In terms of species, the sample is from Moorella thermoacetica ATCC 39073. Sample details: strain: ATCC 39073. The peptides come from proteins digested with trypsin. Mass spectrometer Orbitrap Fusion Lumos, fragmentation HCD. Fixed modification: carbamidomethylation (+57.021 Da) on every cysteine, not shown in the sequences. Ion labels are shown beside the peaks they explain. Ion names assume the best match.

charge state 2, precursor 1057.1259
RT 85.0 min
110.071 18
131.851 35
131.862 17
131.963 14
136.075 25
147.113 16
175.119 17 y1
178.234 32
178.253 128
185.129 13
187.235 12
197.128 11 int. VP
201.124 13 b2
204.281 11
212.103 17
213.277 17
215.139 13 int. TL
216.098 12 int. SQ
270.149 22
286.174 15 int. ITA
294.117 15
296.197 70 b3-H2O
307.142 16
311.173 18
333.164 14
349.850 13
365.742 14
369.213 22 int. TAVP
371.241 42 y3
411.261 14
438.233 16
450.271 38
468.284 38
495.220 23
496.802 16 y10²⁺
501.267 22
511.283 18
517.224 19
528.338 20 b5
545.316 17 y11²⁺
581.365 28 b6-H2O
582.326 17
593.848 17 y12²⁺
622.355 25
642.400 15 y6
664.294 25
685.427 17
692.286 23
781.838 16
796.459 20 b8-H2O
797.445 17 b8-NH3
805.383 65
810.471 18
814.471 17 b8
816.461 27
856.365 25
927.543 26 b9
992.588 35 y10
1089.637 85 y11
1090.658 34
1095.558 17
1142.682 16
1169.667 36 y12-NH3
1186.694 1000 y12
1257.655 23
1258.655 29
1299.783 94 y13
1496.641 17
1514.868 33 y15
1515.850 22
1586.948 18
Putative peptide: VTLITASQLPPPPGVTAVPVR 0.99
Modifications: none
Calculated monoisotopic mass: 2112.2307 Da
Explained intensity: 61%
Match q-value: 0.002
Protein's organism: Moorella thermoacetica
Order not fixed by the main ion series: V1-T2, L3-T5, S7-Q8, P12-V15, T16-V18, P19-V20